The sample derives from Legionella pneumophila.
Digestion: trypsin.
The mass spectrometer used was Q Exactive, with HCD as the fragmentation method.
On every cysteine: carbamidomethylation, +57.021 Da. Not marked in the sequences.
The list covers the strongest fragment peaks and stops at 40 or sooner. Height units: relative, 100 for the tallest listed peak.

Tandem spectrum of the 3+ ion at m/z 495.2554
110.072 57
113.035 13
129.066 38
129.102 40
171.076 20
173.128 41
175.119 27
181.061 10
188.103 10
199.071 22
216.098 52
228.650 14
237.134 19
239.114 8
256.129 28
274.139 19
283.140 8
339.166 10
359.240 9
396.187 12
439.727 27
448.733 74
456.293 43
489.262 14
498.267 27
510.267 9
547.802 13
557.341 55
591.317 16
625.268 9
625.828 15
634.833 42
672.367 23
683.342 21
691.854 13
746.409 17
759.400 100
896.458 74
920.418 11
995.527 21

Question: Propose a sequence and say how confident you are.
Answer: {"TNSSVVHSDTPAIR": "99%"}

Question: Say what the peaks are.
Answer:
* 759.40 = y7
* 896.46 = y8
* 448.73 = y8^2+
* 110.07 = imm(H)
* 557.34 = y5
* 216.10 = b2
* 456.29 = y4
* 634.83 = y12^2+
* 256.13 = SSV-18 internal
* 498.27 = y9^2+
* 175.12 = y1
* 439.73 = y8-18^2+
* 672.37 = y6
* 199.07 = b2-17
* 995.53 = y9
* 683.34 = y13-17^2+
* 274.14 = SSV internal
* 237.13 = VH internal
* 591.32 = y11^2+
* 625.83 = y12-18^2+
* 228.65 = y4^2+
* 489.26 = y9-18^2+
* 547.80 = y10^2+
* 691.85 = y13^2+
* 188.10 = a2
* 359.24 = y3

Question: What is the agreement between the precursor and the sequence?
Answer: Calculation gives m/z 495.2548, hence an error of +1.1 ppm.

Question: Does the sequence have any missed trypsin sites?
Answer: Missed sites: 0.

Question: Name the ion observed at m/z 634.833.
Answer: Identity of m/z 634.833: y12^2+ - the last 12 residues (SSVVHSDTPAIR), charge 2+.